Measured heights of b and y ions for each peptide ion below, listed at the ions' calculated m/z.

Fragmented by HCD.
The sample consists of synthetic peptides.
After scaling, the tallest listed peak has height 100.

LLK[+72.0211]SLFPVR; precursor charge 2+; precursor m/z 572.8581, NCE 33
  m/z: 175.12; int: 28; annotation: y_1
  m/z: 227.18; int: 18; annotation: b_2
  m/z: 274.19; int: 2; annotation: y_2
  m/z: 314.21; int: 9; annotation: b_5++
  m/z: 371.24; int: 29; annotation: y_3
  m/z: 427.29; int: 17; annotation: b_3
  m/z: 459.77; int: 5; annotation: y_7++
  m/z: 514.32; int: 3; annotation: b_4
  m/z: 516.32; int: 4; annotation: y_8++
  m/z: 518.31; int: 30; annotation: y_4
  m/z: 631.39; int: 27; annotation: y_5
  m/z: 718.42; int: 100; annotation: y_6
  m/z: 918.54; int: 80; annotation: y_7
  m/z: 1031.62; int: 7; annotation: y_8

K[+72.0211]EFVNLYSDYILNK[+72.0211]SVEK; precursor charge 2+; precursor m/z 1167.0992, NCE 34
  m/z: 147.11; int: 23; annotation: y_1
  m/z: 330.17; int: 100; annotation: b_2
  m/z: 462.26; int: 16; annotation: y_4
  m/z: 477.23; int: 72; annotation: b_3
  m/z: 662.37; int: 25; annotation: y_5
  m/z: 776.41; int: 24; annotation: y_6
  m/z: 889.50; int: 32; annotation: y_7
  m/z: 1530.77; int: 39; annotation: y_12

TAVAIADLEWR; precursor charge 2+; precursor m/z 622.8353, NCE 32
  m/z: 173.09; int: 87; annotation: b_2
  m/z: 175.12; int: 100; annotation: y_1
  m/z: 272.16; int: 75; annotation: b_3
  m/z: 343.20; int: 21; annotation: b_4
  m/z: 361.20; int: 20; annotation: y_2
  m/z: 395.20; int: 8; annotation: y_6++
  m/z: 456.28; int: 12; annotation: b_5
  m/z: 490.24; int: 27; annotation: y_3
  m/z: 603.32; int: 40; annotation: y_4
  m/z: 718.35; int: 39; annotation: y_5
  m/z: 789.39; int: 69; annotation: y_6
  m/z: 884.47; int: 8; annotation: b_9
  m/z: 902.47; int: 40; annotation: y_7
  m/z: 973.51; int: 61; annotation: y_8
  m/z: 1070.55; int: 6; annotation: b_10
  m/z: 1072.58; int: 19; annotation: y_9

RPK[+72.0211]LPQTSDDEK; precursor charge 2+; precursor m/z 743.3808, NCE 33
  m/z: 147.11; int: 49; annotation: y_1
  m/z: 254.16; int: 7; annotation: b_2
  m/z: 276.16; int: 49; annotation: y_2
  m/z: 391.18; int: 21; annotation: y_3
  m/z: 447.26; int: 6; annotation: b_7++
  m/z: 454.28; int: 8; annotation: b_3
  m/z: 506.21; int: 10; annotation: y_4
  m/z: 567.36; int: 54; annotation: b_4
  m/z: 593.24; int: 13; annotation: y_5
  m/z: 694.29; int: 11; annotation: y_6
  m/z: 792.47; int: 34; annotation: b_6
  m/z: 893.52; int: 17; annotation: b_7
  m/z: 919.40; int: 32; annotation: y_8
  m/z: 980.55; int: 10; annotation: b_8
  m/z: 1095.58; int: 39; annotation: b_9
  m/z: 1210.61; int: 100; annotation: b_10
  m/z: 1329.65; int: 9; annotation: y_11
  m/z: 1339.65; int: 36; annotation: b_11

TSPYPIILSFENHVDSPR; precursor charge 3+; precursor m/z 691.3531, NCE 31
  m/z: 175.12; int: 33; annotation: y_1
  m/z: 189.09; int: 37; annotation: b_2
  m/z: 272.17; int: 34; annotation: y_2
  m/z: 286.14; int: 11; annotation: b_3
  m/z: 287.15; int: 15; annotation: y_5++
  m/z: 355.68; int: 1; annotation: y_6++
  m/z: 359.20; int: 71; annotation: y_3
  m/z: 449.20; int: 14; annotation: b_4
  m/z: 474.23; int: 21; annotation: y_4
  m/z: 550.76; int: 12; annotation: y_9++
  m/z: 573.30; int: 37; annotation: y_5
  m/z: 594.28; int: 40; annotation: y_10++
  m/z: 650.82; int: 50; annotation: y_11++
  m/z: 707.36; int: 71; annotation: y_12++
  m/z: 710.36; int: 23; annotation: y_6
  m/z: 750.38; int: 4; annotation: b_13++
  m/z: 763.90; int: 12; annotation: y_13++
  m/z: 772.42; int: 4; annotation: b_7
  m/z: 799.91; int: 4; annotation: b_14++
  m/z: 812.43; int: 100; annotation: y_14++
  m/z: 824.40; int: 24; annotation: y_7
  m/z: 893.96; int: 3; annotation: y_15++
  m/z: 942.49; int: 9; annotation: y_16++
  m/z: 953.44; int: 22; annotation: y_8
  m/z: 1100.51; int: 20; annotation: y_9
  m/z: 1119.61; int: 1; annotation: b_10
  m/z: 1187.54; int: 56; annotation: y_10
  m/z: 1248.65; int: 1; annotation: b_11
  m/z: 1300.63; int: 22; annotation: y_11
  m/z: 1413.71; int: 11; annotation: y_12
  m/z: 1623.85; int: 4; annotation: y_14

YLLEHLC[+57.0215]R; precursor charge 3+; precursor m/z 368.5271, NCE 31
  m/z: 175.12; int: 21; annotation: y_1
  m/z: 224.62; int: 1; annotation: y_3++
  m/z: 277.15; int: 7; annotation: b_2
  m/z: 293.15; int: 100; annotation: y_4++
  m/z: 328.67; int: 1; annotation: b_5++
  m/z: 335.15; int: 23; annotation: y_2
  m/z: 357.67; int: 32; annotation: y_5++
  m/z: 390.24; int: 1; annotation: b_3
  m/z: 414.21; int: 68; annotation: y_6++
  m/z: 448.23; int: 43; annotation: y_3
  m/z: 470.76; int: 48; annotation: y_7++
  m/z: 585.29; int: 60; annotation: y_4
  m/z: 656.34; int: 1; annotation: b_5
  m/z: 714.34; int: 45; annotation: y_5
  m/z: 827.42; int: 8; annotation: y_6

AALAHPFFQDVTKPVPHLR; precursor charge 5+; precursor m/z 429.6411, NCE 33
  m/z: 143.08; int: 10; annotation: b_2
  m/z: 175.12; int: 18; annotation: y_1
  m/z: 256.17; int: 2; annotation: b_3
  m/z: 261.66; int: 15; annotation: y_4++
  m/z: 288.20; int: 7; annotation: y_2
  m/z: 359.72; int: 4; annotation: y_6++
  m/z: 423.77; int: 5; annotation: y_7++
  m/z: 425.26; int: 7; annotation: y_3
  m/z: 474.29; int: 2; annotation: y_8++
  m/z: 522.31; int: 55; annotation: y_4
  m/z: 560.98; int: 5; annotation: y_14+++
  m/z: 561.31; int: 3; annotation: b_6
  m/z: 581.34; int: 4; annotation: y_10++
  m/z: 621.38; int: 4; annotation: y_5
  m/z: 645.37; int: 2; annotation: y_11++
  m/z: 718.44; int: 100; annotation: y_6
  m/z: 718.90; int: 8; annotation: y_12++
  m/z: 792.44; int: 8; annotation: y_13++
  m/z: 840.96; int: 5; annotation: y_14++
  m/z: 846.53; int: 6; annotation: y_7
  m/z: 947.58; int: 9; annotation: y_8
  m/z: 1046.65; int: 4; annotation: y_9
  m/z: 1161.67; int: 4; annotation: y_10

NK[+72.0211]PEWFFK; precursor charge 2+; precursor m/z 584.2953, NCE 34
  m/z: 147.11; int: 17; annotation: y_1
  m/z: 294.18; int: 19; annotation: y_2
  m/z: 315.17; int: 55; annotation: b_2
  m/z: 427.22; int: 5; annotation: y_6++
  m/z: 441.25; int: 19; annotation: y_3
  m/z: 527.27; int: 2; annotation: y_7++
  m/z: 627.33; int: 28; annotation: y_4
  m/z: 756.37; int: 10; annotation: y_5
  m/z: 853.42; int: 100; annotation: y_6

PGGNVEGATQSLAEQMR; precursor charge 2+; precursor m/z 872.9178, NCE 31
  m/z: 155.08; int: 19; annotation: b_2
  m/z: 175.12; int: 17; annotation: y_1
  m/z: 212.10; int: 23; annotation: b_3
  m/z: 306.16; int: 14; annotation: y_2
  m/z: 326.15; int: 81; annotation: b_4
  m/z: 425.21; int: 40; annotation: b_5
  m/z: 434.22; int: 20; annotation: y_3
  m/z: 532.26; int: 2; annotation: y_9++
  m/z: 554.26; int: 24; annotation: b_6
  m/z: 563.26; int: 14; annotation: y_4
  m/z: 596.29; int: 1; annotation: y_11++
  m/z: 611.28; int: 6; annotation: b_7
  m/z: 634.30; int: 25; annotation: y_5
  m/z: 682.32; int: 9; annotation: b_8
  m/z: 710.35; int: 1; annotation: y_13++
  m/z: 747.38; int: 9; annotation: y_6
  m/z: 767.37; int: 5; annotation: y_14++
  m/z: 783.36; int: 5; annotation: b_9
  m/z: 795.88; int: 1; annotation: y_15++
  m/z: 824.39; int: 1; annotation: y_16++
  m/z: 834.41; int: 30; annotation: y_7
  m/z: 911.42; int: 5; annotation: b_10
  m/z: 962.47; int: 23; annotation: y_8
  m/z: 998.45; int: 1; annotation: b_11
  m/z: 1063.52; int: 44; annotation: y_9
  m/z: 1111.54; int: 1; annotation: b_12
  m/z: 1134.56; int: 19; annotation: y_10
  m/z: 1182.57; int: 1; annotation: b_13
  m/z: 1191.58; int: 100; annotation: y_11
  m/z: 1311.62; int: 2; annotation: b_14
  m/z: 1320.62; int: 75; annotation: y_12
  m/z: 1419.69; int: 13; annotation: y_13
  m/z: 1439.68; int: 1; annotation: b_15
  m/z: 1533.73; int: 1; annotation: y_14
  m/z: 1570.72; int: 1; annotation: b_16
  m/z: 1590.75; int: 2; annotation: y_15
  m/z: 1647.78; int: 4; annotation: y_16

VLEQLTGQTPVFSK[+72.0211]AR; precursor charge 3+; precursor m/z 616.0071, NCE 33
  m/z: 175.12; int: 19; annotation: y_1
  m/z: 213.16; int: 19; annotation: b_2
  m/z: 246.16; int: 5; annotation: y_2
  m/z: 267.16; int: 1; annotation: y_4++
  m/z: 340.69; int: 4; annotation: y_5++
  m/z: 342.20; int: 4; annotation: b_3
  m/z: 438.75; int: 19; annotation: y_7++
  m/z: 446.27; int: 8; annotation: y_3
  m/z: 470.26; int: 8; annotation: b_4
  m/z: 489.27; int: 3; annotation: y_8++
  m/z: 533.30; int: 34; annotation: y_4
  m/z: 553.30; int: 3; annotation: y_9++
  m/z: 583.34; int: 7; annotation: b_5
  m/z: 680.37; int: 100; annotation: y_5
  m/z: 684.39; int: 5; annotation: b_6
  m/z: 741.41; int: 3; annotation: b_7
  m/z: 779.44; int: 31; annotation: y_6
  m/z: 869.47; int: 5; annotation: b_8
  m/z: 876.49; int: 98; annotation: y_7
  m/z: 970.52; int: 5; annotation: b_9
  m/z: 977.54; int: 10; annotation: y_8
  m/z: 1067.57; int: 2; annotation: b_10
  m/z: 1105.60; int: 2; annotation: y_9
  m/z: 1162.62; int: 4; annotation: y_10
  m/z: 1263.67; int: 2; annotation: y_11

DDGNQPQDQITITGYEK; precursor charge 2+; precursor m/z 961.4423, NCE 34
  m/z: 147.11; int: 25; annotation: y_1
  m/z: 231.06; int: 64; annotation: b_2
  m/z: 276.16; int: 26; annotation: y_2
  m/z: 288.08; int: 31; annotation: b_3
  m/z: 402.13; int: 75; annotation: b_4
  m/z: 439.22; int: 13; annotation: y_3
  m/z: 496.24; int: 47; annotation: y_4
  m/z: 530.18; int: 50; annotation: b_5
  m/z: 597.29; int: 100; annotation: y_5
  m/z: 696.85; int: 8; annotation: y_12++
  m/z: 710.37; int: 30; annotation: y_6
  m/z: 811.42; int: 65; annotation: y_7
  m/z: 924.50; int: 18; annotation: y_8
  m/z: 1052.56; int: 17; annotation: y_9
  m/z: 1167.59; int: 20; annotation: y_10
  m/z: 1295.65; int: 8; annotation: y_11
  m/z: 1392.70; int: 61; annotation: y_12

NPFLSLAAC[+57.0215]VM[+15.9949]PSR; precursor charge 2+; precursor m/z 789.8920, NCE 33
  m/z: 175.12; int: 19; annotation: y_1
  m/z: 212.10; int: 46; annotation: b_2
  m/z: 359.17; int: 100; annotation: b_3
  m/z: 359.20; int: 24; annotation: y_3
  m/z: 472.26; int: 17; annotation: b_4
  m/z: 506.24; int: 12; annotation: y_4
  m/z: 559.29; int: 10; annotation: b_5
  m/z: 605.31; int: 9; annotation: y_5
  m/z: 672.37; int: 4; annotation: b_6
  m/z: 743.41; int: 5; annotation: b_7

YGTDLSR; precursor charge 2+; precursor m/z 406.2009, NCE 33
  m/z: 175.12; int: 28; annotation: y_1
  m/z: 221.09; int: 17; annotation: b_2
  m/z: 262.15; int: 13; annotation: y_2
  m/z: 322.14; int: 1; annotation: b_3
  m/z: 375.24; int: 59; annotation: y_3
  m/z: 490.26; int: 25; annotation: y_4
  m/z: 591.31; int: 32; annotation: y_5
  m/z: 648.33; int: 100; annotation: y_6

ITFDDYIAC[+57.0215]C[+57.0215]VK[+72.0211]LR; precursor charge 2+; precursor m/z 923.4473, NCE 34
  m/z: 175.12; int: 100; annotation: y_1
  m/z: 215.14; int: 52; annotation: b_2
  m/z: 288.20; int: 40; annotation: y_2
  m/z: 477.23; int: 14; annotation: b_4
  m/z: 488.32; int: 65; annotation: y_3
  m/z: 587.39; int: 30; annotation: y_4
  m/z: 592.26; int: 15; annotation: b_5
  m/z: 755.32; int: 12; annotation: b_6
  m/z: 1369.66; int: 64; annotation: y_10
  m/z: 1484.69; int: 47; annotation: y_11